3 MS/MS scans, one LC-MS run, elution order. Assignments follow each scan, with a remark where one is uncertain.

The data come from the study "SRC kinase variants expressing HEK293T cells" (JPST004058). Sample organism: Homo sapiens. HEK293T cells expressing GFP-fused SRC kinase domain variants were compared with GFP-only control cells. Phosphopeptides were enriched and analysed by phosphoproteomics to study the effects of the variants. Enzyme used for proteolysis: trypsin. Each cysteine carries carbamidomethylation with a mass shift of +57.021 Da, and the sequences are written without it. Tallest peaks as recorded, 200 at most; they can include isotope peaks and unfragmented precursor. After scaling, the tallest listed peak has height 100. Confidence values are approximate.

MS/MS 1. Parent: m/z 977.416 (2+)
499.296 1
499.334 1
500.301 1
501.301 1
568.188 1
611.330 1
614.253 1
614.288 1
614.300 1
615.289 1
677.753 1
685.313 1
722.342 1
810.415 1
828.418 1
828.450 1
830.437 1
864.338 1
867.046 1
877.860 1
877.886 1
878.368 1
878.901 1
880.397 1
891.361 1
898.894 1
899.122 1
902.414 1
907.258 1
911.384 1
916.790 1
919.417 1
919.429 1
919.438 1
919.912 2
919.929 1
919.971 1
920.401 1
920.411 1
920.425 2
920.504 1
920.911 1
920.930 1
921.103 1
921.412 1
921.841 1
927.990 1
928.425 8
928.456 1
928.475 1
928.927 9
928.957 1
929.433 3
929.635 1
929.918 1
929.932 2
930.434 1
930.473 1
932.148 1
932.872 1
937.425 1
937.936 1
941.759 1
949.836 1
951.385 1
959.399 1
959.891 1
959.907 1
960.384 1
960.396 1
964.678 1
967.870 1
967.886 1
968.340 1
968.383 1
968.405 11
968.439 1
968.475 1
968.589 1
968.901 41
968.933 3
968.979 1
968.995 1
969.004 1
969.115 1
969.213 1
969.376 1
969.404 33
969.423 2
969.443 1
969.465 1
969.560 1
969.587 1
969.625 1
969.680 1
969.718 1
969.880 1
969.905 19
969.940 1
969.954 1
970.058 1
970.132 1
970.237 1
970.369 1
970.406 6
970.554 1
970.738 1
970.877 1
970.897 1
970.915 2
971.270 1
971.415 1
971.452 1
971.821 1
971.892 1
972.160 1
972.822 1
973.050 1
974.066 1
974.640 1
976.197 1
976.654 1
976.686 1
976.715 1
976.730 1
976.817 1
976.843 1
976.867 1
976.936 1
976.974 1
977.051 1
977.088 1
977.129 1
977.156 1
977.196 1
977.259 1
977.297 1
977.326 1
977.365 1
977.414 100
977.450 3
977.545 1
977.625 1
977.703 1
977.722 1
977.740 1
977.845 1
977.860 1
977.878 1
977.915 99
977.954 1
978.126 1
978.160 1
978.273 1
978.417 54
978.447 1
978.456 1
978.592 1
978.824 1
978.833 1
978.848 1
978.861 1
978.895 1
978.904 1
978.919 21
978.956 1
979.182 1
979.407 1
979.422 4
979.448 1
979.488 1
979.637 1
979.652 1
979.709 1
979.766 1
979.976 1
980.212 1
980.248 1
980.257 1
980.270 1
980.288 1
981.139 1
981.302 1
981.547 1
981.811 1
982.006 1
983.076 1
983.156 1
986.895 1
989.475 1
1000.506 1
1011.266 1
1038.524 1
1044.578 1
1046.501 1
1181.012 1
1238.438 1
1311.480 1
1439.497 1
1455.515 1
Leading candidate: QAREESEES(ph)EAEPVQR, 85% / another sequence or form, 15%
Chemical formula: C74H121N24O36P | Theoretical neutral mass: 1952.8113 Da | Backbone bonds with an ion: 5 of 15
Matched peaks:
499.296: y4
828.418: y7
877.860: y14++
614.288: b5
959.399: b8
1455.515: b12
810.415: y7-H2O
928.425: parent-H3PO4++
968.405: parent-H2O++
968.901: parent-NH3++
977.414: parent++
615.289: b5 M+1
878.368: y14++ M+1
928.927: parent-H3PO4++ M+1
929.433: parent-H3PO4++ M+2
929.932: parent-H3PO4++ M+3

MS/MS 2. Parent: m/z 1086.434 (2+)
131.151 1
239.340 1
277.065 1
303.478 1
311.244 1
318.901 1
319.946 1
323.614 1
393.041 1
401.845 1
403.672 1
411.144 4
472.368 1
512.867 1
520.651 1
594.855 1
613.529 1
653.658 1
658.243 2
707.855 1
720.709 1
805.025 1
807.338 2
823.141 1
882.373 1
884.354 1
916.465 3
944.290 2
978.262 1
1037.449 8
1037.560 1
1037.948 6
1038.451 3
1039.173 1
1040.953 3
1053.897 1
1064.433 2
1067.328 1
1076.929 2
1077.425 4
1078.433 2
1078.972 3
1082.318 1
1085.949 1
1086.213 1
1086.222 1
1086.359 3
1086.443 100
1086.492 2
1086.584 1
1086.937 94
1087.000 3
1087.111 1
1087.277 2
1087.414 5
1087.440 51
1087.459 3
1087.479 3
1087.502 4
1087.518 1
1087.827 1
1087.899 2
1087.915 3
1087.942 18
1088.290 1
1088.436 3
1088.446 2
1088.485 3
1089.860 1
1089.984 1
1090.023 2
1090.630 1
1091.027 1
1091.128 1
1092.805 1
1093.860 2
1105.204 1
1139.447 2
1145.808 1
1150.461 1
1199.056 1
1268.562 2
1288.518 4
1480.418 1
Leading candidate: (pyro)-QPSDGMERPSSLMDS(ph)SQEK, 30% / (pyro)-QPSDGMERPSSLMDSS(ph)QEK, 25% / another sequence or form, 45%
These differ only in where the modification sits.
Matched peaks (first sequence):
658.243: y5
1288.518: y11
411.144: b4
884.354: b8
1268.562: b12
1037.449: parent-H3PO4++
1077.425: parent-H2O++
1037.948: parent-H3PO4++ M+1
1038.451: parent-H3PO4++ M+2

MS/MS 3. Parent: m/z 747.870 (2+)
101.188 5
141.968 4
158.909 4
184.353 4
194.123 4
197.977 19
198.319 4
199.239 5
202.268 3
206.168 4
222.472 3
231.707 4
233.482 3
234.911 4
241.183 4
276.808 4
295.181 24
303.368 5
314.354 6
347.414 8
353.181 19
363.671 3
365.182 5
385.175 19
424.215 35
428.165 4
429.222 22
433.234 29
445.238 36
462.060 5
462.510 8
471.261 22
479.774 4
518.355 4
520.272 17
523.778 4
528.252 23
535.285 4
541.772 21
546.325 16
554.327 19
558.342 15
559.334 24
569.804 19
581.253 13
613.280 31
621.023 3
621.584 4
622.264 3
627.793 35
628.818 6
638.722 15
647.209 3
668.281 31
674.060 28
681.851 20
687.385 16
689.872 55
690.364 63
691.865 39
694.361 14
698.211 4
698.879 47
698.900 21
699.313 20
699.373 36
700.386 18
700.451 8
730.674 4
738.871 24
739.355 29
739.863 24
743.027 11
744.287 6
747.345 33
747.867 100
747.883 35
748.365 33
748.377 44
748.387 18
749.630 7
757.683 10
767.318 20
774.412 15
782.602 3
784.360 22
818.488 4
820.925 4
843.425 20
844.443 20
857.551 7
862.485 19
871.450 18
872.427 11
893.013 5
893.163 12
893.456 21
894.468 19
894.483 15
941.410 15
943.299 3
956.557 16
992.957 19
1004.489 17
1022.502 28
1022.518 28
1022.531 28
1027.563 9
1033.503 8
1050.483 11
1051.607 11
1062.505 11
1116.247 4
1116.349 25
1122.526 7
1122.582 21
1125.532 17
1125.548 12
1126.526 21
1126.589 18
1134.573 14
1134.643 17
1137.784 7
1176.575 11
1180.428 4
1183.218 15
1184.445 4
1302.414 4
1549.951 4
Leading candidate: QLQALS(ph)SELAQAR, 98%
Chemical formula: C59H104N19O24P | Theoretical neutral mass: 1493.7239 Da | Backbone bonds with an ion: 6 of 12
Matched peaks:
558.342: y5
687.385: y6
774.412: y7
941.410: y8
1125.532: y10
554.327: b5
1050.483: b9
843.425: y8-H3PO4
1027.563: y10-H3PO4
353.181: b3-NH3
424.215: b4-NH3
698.879: parent-H3PO4++
738.871: parent-H2O++
739.355: parent-NH3++
747.867: parent++
739.863: parent-NH3++ M+1
748.365: parent++ M+1
1126.526: y10 M+1